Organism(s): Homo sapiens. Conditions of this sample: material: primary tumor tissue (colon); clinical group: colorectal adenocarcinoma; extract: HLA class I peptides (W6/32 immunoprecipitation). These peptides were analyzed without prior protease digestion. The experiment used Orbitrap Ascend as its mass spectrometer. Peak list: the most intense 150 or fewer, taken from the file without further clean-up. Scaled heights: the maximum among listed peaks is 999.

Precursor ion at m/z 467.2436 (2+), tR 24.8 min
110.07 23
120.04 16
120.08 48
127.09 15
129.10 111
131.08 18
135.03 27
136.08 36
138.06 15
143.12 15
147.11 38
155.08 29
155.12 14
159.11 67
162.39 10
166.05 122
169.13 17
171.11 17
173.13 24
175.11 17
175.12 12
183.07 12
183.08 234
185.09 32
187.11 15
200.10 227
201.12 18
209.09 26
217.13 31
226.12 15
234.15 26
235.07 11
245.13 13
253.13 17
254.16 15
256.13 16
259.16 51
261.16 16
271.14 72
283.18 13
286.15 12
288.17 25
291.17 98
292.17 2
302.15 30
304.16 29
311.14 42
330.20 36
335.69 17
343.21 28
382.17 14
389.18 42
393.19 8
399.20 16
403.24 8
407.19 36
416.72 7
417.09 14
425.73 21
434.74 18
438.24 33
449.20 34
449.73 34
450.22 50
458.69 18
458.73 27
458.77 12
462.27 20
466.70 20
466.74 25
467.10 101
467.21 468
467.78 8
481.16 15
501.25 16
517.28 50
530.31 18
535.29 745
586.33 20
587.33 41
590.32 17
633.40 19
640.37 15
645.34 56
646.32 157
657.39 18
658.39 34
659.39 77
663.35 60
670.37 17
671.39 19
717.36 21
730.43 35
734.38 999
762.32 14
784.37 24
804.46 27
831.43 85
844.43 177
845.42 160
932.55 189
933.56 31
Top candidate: AQAQPFGSK (very strong, 99%)
Formula: C41H64N12O13; Monoisotopic mass: 932.4716 Da; Error: +1.1 ppm; Share of listed intensity explained: 58%; Protein: Melanophilin (MLPH, Q9BV36); Taxon: Homo sapiens
Assignments: 147.11 y(1), 234.15 y(2), 291.17 y(3), 438.24 y(4), 535.29 y(5), 663.35 y(6), 734.38 y(7), 200.10 b(2), 271.14 b(3), 399.20 b(4), 129.10 y(1)-H2O, 517.28 y(5)-H2O, 645.34 y(6)-H2O, 646.32 y(6)-NH3, 717.36 y(7)-NH3, 844.43 y(8)-H2O, 845.42 y(8)-NH3, 183.08 b(2)-NH3, 253.13 b(3)-H2O, 382.17 b(4)-NH3, 458.73 precursor-NH3 2+, 217.13 internal PF-CO, 226.12 internal QP, 245.13 internal PF, 302.15 internal PFG, 389.18 internal PFGS, 120.08 imm(F), 292.17 y(3) M+1